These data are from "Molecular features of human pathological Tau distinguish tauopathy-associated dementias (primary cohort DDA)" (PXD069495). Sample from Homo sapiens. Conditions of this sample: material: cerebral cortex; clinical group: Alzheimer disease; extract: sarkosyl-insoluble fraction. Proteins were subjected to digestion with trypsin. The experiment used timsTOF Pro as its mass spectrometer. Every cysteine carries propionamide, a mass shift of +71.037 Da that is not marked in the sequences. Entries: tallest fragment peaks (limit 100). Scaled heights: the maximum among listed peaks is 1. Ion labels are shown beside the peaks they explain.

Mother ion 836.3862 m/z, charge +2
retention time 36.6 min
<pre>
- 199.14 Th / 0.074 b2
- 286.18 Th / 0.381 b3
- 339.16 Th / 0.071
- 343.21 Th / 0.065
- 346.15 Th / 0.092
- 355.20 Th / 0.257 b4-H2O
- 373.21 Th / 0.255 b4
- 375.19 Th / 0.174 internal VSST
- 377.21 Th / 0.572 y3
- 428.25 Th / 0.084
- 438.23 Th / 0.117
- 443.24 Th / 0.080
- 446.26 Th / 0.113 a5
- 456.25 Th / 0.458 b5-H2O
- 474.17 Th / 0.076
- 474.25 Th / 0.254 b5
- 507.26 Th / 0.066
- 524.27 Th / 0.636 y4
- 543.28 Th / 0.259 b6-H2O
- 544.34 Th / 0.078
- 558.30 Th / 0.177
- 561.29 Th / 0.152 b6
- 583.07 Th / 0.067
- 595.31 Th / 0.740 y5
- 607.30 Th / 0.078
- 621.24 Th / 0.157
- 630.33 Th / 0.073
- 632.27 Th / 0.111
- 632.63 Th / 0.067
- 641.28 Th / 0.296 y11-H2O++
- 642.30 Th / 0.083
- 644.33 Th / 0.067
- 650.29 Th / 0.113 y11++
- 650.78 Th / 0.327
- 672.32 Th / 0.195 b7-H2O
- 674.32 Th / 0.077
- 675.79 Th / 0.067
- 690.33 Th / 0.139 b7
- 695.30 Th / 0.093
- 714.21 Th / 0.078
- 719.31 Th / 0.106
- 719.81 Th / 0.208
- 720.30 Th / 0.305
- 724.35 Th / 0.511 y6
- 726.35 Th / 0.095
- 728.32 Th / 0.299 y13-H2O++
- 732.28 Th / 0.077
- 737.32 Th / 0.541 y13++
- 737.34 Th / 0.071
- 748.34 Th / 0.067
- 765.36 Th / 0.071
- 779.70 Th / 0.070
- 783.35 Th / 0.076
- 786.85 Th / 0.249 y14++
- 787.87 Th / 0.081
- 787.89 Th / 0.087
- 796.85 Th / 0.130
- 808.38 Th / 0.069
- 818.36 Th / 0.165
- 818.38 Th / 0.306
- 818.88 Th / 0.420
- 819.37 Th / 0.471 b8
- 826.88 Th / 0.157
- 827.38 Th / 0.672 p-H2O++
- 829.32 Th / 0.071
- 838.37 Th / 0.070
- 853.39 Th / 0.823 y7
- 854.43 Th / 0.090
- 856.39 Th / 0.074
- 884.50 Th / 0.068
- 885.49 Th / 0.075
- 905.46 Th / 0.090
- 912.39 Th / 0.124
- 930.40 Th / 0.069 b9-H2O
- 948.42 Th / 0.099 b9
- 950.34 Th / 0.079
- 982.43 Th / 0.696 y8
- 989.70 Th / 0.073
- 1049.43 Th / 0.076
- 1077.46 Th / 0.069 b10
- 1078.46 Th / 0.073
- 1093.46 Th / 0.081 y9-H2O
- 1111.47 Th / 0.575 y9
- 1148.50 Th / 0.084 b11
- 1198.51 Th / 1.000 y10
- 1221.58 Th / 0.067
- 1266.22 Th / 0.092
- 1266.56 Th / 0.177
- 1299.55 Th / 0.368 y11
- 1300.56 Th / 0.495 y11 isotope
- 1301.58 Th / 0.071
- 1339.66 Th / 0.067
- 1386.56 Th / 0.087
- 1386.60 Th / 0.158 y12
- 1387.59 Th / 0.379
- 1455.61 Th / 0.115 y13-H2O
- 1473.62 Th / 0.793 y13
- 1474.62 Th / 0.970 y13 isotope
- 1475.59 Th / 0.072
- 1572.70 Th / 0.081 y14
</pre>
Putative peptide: VVSSTSEEEEAFTEK
Probability correct: 99%
Runners-up: n/a
Modifications: none
Monoisotopic mass: 1670.7523 Da
Precursor mass error: +3.3 ppm
Share of listed intensity explained: 68%
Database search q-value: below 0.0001
Protein match: Oxidation resistance protein 1 (OXR1, Q8N573)
Measured neutral mass: 1670.758 Da
Order taken from the database: T13-K15